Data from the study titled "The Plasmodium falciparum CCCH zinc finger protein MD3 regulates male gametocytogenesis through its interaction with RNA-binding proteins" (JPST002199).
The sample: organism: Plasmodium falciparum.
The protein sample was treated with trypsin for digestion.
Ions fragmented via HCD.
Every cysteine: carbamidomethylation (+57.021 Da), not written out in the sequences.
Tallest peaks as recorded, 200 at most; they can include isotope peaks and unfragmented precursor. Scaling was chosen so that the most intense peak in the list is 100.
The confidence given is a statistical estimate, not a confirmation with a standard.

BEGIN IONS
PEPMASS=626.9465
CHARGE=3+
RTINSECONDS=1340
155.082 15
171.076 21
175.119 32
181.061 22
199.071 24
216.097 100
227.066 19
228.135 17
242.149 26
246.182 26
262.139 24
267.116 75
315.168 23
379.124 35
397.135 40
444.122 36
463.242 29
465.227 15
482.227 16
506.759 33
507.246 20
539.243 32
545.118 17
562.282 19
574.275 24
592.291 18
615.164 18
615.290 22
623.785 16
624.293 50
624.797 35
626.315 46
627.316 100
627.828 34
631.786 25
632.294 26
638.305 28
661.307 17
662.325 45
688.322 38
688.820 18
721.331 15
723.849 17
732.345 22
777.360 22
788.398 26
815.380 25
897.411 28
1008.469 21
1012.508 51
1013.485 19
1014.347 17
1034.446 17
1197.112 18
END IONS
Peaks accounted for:
- b2-H2O, 227.066
- y2, 262.139
- y4, 482.227
- y5, 539.243
- y11²⁺, 631.786
- y11²⁺ isotope, 632.294
- y6, 638.305
- y12²⁺, 688.322
- y12²⁺ isotope, 688.820
- y13²⁺, 723.849
- y8, 897.411
Ranked matches:
#1 EDSTALNNHMQVGGYDK: 0.99
Mass error: -2.0 ppm | Matched intensity: 17% | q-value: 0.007 | Observed mass: 1877.818 Da